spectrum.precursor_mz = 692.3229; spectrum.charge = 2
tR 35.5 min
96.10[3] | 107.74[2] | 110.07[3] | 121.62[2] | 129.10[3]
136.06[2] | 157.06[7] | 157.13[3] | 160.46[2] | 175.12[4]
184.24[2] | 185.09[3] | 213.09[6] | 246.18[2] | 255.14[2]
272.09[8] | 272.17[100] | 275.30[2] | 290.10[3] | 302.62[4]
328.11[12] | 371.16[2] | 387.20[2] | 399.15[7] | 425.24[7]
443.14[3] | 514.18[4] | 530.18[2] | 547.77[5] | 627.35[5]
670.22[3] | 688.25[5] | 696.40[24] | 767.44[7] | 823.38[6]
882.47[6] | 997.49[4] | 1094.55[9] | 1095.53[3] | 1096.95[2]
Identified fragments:
mz,ion
175.12,y1 +R
272.17,y2 +P
387.20,y3 +D
696.40,y6 +PVL
767.44,y7 +A
882.47,y8 +D
997.49,y9 +D
1094.55,y10 +P
547.77,y10++
290.10,b3 +SSD
688.25,b7
255.14,y2-NH3
157.06,b2-H2O
272.09,b3-H2O
670.22,b7-H2O
185.09,int. DP-CO
213.09,int. DP
328.11,int. DPD
399.15,int. PDDA
425.24,int. PVLD
443.14,int. DPDD
Proposed peptide: SSDPDDAPVLDPR
Certainty: 0.99
Other candidates: none found
Modified residues: none
Molecular formula: C57H90N16O24
Precursor mass error: -0.1 ppm
Explained intensity: 81%
Bond coverage: 8 of 12
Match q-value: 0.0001
Species: Aspergillus brasiliensis
Neutral mass: 1382.631 Da
Residues whose order the peaks leave open: S1-D3, P8-L10

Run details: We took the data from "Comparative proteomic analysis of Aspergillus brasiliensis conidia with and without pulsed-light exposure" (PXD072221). Biological source: Aspergillus brasiliensis CBS 101740. Conditions of this sample: strain: CBS 101740; material: conidia; treatment: untreated control; dose: 0 J/cm2. The protease here was trypsin. The experiment used Q Exactive HF as its mass spectrometer.